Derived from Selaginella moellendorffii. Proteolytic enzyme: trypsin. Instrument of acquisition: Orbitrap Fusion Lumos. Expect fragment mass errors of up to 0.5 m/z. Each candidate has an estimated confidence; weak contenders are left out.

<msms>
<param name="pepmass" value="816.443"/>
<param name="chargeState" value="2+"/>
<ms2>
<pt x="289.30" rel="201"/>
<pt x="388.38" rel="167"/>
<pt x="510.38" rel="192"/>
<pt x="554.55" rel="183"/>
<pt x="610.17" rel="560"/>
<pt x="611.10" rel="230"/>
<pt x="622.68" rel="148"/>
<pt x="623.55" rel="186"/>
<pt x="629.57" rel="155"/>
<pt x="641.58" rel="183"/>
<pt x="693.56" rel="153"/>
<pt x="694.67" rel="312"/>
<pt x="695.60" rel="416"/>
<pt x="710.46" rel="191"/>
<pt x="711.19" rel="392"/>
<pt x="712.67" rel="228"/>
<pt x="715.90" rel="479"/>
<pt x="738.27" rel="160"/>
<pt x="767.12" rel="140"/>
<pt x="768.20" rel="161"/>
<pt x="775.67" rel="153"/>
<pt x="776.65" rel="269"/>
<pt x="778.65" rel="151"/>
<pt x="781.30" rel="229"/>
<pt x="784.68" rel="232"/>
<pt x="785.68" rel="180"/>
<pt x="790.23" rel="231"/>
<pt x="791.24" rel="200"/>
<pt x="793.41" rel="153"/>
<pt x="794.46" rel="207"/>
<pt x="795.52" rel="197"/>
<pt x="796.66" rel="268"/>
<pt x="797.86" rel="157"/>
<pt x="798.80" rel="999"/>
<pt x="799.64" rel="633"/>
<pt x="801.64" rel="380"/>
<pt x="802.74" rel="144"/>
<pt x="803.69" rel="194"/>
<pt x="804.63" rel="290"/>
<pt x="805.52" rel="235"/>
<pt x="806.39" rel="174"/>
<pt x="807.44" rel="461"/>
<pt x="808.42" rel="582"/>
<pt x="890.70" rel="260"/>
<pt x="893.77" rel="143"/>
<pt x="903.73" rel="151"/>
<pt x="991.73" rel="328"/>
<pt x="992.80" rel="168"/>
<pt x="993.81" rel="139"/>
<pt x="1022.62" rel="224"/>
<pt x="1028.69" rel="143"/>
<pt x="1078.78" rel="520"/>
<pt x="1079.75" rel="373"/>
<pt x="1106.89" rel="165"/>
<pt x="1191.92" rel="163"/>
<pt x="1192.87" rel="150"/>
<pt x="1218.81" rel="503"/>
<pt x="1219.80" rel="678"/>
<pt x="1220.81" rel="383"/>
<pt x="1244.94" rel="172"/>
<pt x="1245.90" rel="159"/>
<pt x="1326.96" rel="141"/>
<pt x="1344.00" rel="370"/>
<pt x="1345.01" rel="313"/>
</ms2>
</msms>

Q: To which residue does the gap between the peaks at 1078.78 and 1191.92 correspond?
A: Measured gap 113.14 versus residue mass 113.08: a match to leucine or isoleucine (L/I).

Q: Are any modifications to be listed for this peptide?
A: Yes, it is modified: oxidation on M9.

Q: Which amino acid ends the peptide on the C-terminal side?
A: R, arginine.

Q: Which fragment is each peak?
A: 289.30 = y3 | 388.38 = y4 | 554.55 = b5 | 623.55 = b6-H2O | 629.57 = y6 | 641.58 = b6 | 776.65 = y7 | 807.44 = parent-H2O²⁺ | 890.70 = y8 | 991.73 = y9 | 992.80 = y9 13C | 1078.78 = y10 | 1079.75 = y10 13C | 1191.92 = y11 | 1192.87 = y11 13C | 1244.94 = b11 | 1245.90 = b11 13C | 1326.96 = b12-NH3 | 1344.00 = b12 | 1345.01 = b12 13C

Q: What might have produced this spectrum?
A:
- LVLDLSTNM[Oxidation]QLVGGR: firm, 99%

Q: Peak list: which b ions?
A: b5, b6, b11 and b12.

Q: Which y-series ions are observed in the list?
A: y3, y4, y6, y7, y8, y9, y10 and y11.